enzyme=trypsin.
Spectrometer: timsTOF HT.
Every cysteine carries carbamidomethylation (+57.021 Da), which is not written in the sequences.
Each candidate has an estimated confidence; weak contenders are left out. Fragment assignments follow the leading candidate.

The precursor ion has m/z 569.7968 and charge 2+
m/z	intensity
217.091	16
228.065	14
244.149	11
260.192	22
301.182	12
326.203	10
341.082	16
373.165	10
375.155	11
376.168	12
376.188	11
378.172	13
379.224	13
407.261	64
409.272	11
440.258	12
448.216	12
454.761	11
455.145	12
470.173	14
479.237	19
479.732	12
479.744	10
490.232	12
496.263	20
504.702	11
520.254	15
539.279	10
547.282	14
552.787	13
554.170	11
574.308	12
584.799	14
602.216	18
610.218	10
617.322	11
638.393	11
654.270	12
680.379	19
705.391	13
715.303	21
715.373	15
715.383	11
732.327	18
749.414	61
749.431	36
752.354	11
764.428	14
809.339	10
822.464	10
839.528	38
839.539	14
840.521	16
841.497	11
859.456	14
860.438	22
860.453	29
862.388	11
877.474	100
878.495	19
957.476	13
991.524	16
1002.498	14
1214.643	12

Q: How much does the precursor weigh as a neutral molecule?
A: Result 1137.579 Da; calc: (m/z − 1.00728) × 2.

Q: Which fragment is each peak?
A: 260.19: y2, 407.26: y3, 496.26: y8 2+, 602.22: b5-NH3, 715.30: b6-NH3, 732.33: b6, 749.41: y6, 859.46: y7-H2O, 860.45: y7-NH3, 877.47: y7, 991.52: y8

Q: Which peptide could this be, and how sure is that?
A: FNQNDIFIK 0.99

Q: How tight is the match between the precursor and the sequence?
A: theoretical_mz=569.7982; error=-2.5 ppm.

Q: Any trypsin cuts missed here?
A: None.

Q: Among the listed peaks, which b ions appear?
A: b6.

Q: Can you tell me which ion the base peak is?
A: The ion y7 accounts for m/z 877.474: the last 7 residues (QNDIFIK), charge 1+.